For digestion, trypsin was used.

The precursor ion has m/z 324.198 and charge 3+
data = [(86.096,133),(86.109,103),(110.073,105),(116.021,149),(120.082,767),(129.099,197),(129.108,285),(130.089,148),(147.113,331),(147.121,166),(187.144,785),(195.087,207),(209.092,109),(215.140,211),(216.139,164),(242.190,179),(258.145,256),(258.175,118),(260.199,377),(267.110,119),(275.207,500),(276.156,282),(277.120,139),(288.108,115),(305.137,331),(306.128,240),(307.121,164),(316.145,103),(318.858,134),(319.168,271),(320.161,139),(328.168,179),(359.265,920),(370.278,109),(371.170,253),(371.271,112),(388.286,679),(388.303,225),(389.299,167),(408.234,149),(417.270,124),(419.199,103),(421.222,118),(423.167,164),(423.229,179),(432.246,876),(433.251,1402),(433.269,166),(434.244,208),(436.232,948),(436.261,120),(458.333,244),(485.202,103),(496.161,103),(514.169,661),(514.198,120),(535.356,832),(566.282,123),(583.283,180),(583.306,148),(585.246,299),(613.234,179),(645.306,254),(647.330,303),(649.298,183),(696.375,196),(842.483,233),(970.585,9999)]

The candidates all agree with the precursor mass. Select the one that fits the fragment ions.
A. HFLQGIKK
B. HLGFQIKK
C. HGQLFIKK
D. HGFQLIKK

Best fit: C
How many b and y ions match? 6 for A, 6 for B, 9 for C and 7 for D.

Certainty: 0.99
Fragment annotation:
- imm. L/I, 86.10
- imm. H, 110.07
- imm. F, 120.08
- y1, 147.11
- b2, 195.09
- y2, 275.21
- b3-H2O, 305.14
- y3-H2O, 370.28
- y3-NH3, 371.27
- y3, 388.29
- a4, 408.23
- y7++, 417.27
- b4-NH3, 419.20
- b4, 436.23
- y4, 535.36
- b5-NH3, 566.28
- b5, 583.31
- b6, 696.38
- precursor, 970.59